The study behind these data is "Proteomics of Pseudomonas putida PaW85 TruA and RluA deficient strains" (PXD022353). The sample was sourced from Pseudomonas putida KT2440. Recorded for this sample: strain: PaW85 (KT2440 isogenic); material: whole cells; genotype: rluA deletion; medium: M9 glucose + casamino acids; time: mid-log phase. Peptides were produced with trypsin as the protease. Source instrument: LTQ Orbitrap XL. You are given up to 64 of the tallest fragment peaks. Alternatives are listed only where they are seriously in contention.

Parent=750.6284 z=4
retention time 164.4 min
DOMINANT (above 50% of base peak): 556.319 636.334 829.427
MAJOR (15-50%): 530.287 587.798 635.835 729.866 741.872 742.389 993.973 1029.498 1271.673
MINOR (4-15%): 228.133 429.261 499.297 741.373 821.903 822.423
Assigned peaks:
499.297,y4
556.319,y5
742.389,y6
829.427,y7
729.866,b13²⁺
821.903,b15²⁺
993.973,b18²⁺
1029.498,b19²⁺
228.133,int IN
Candidate peptides:
* TGRSPADRFIVEEPSTQDAISWGPINR | strong
Mods: none
Molecular formula: C130H203N39O43
Calculated monoisotopic mass: 2998.4897 Da
Error: -1.7 ppm